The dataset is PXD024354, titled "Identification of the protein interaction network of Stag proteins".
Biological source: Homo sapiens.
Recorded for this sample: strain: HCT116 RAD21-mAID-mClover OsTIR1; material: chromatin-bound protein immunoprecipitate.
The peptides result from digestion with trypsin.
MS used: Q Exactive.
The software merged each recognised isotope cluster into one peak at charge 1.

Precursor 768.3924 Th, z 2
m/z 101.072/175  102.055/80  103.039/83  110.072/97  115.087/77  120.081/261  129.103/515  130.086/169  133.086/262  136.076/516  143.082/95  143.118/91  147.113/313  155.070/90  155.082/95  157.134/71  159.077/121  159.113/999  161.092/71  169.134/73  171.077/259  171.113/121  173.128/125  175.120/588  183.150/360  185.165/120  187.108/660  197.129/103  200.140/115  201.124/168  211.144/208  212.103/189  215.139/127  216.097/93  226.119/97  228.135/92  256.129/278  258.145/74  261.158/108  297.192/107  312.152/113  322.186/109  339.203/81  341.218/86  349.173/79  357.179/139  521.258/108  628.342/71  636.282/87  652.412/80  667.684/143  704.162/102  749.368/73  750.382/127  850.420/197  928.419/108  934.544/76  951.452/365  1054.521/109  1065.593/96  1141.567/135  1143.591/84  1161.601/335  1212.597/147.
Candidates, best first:
1. SVSTPLTTLDATSDK (99%)
Molecular formula: C64H110N16O27 | Explained intensity: 36% | Backbone bonds with an ion: 8 of 14 | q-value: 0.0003 | Neutral mass: 1534.770 Da
Matched peaks:
m/z 129.103: y(1)-H2O
m/z 130.086: y(1)-NH3
m/z 147.113: y(1)
m/z 159.113: a(2)
m/z 187.108: b(2)
m/z 256.129: b(3)-H2O
m/z 349.173: y(3)
m/z 357.179: b(4)-H2O
m/z 521.258: y(5)
m/z 636.282: y(6)
m/z 749.368: y(7)
m/z 850.420: y(8)
m/z 1143.591: y(11)-H2O
m/z 1161.601: y(11)